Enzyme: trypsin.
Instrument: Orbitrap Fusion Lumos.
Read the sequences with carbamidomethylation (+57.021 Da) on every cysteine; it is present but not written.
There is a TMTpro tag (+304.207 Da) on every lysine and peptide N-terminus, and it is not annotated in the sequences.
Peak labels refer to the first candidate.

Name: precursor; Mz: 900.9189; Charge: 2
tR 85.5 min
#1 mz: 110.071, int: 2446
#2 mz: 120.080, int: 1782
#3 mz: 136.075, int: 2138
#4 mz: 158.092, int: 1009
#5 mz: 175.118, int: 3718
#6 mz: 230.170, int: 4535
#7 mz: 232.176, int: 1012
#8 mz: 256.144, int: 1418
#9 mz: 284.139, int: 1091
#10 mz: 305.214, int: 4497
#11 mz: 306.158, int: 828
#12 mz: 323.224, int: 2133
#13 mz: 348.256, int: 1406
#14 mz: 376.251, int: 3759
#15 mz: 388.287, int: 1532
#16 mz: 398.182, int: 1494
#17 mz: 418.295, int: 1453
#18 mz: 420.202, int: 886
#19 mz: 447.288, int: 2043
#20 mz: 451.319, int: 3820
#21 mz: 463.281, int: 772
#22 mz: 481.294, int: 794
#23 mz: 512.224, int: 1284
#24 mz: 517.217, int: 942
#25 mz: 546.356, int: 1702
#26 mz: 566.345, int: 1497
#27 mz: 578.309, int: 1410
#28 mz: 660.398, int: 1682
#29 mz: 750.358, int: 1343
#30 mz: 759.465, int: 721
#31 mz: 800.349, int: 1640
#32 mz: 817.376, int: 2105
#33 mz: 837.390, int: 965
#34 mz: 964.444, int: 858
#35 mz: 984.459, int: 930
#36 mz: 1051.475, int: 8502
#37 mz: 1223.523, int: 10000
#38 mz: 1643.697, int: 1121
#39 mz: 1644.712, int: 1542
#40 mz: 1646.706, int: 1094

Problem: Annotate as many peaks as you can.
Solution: 120.080: imm. F; 158.092: y1-NH3+; 175.118: y1+; 256.144: int(PW-CO); 284.139: int(PW); 305.214: cleaved tag; 306.158: y2+; 348.256: a1+; 376.251: b1+; 398.182: int(PWN); 420.202: y3+; 463.281: b2+; 512.224: int(PWNN); 517.217: y4-NH3+; 578.309: b3+; 750.358: b5+; 800.349: y6-NH3+; 817.376: y6+; 837.390: b6+; 964.444: y7+; 984.459: b7+; 1051.475: y8+; 1223.523: y10+

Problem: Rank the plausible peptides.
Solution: ASN[Deamidated]GDSFPWNNMR
Estimated probability: 0.99

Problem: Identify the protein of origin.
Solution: Endoplasmic reticulum aminopeptidase 1 (Erap1, Q9EQH2), residues 30 to 42; number of other genes with the same peptide: 1.

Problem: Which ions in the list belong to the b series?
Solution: b1, b2, b3, b5, b6 and b7.

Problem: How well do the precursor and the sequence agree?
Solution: We calculate m/z 900.9184, so the error is +0.6 ppm.